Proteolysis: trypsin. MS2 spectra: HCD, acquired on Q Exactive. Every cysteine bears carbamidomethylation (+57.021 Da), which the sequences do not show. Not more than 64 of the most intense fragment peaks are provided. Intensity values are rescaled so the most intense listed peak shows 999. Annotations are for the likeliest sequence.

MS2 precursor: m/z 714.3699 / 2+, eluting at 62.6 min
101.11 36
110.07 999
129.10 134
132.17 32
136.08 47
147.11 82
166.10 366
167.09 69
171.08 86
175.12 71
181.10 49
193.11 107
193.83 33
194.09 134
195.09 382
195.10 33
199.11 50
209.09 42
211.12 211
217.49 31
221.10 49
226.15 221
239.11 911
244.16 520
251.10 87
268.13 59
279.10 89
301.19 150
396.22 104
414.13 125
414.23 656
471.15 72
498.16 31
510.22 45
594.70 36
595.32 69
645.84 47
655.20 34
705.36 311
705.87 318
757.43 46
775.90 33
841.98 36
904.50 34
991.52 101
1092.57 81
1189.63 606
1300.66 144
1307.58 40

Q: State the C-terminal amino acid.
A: R, that is, arginine.

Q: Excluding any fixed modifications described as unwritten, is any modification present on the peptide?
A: No.

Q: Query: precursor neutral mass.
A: Mass (neutral) 1426.725 Da, computed as (m/z − 1.00728) × 2.

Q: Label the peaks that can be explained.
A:
immonium H	110.07
b2	239.11
y10	1189.63
precursor-NH3^2	705.87
precursor-H2O^2	705.36
a2	211.12
y8	991.52
y9	1092.57
y1	175.12
y10^2	595.32
TP internal	199.11
b2-H2O	221.10
TP-H2O internal	181.10
y11^2	645.84
y6	757.43
y7	904.50

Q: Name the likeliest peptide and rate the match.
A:
- HTPTSFNIQNIR, probability 0.99

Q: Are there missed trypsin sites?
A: Missed sites: 0.

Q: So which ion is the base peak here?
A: The m/z 110.07 peak is immonium H, meaning the immonium ion of histidine.

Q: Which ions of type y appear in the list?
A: y1, y6, y7, y8, y9, y10 and y11.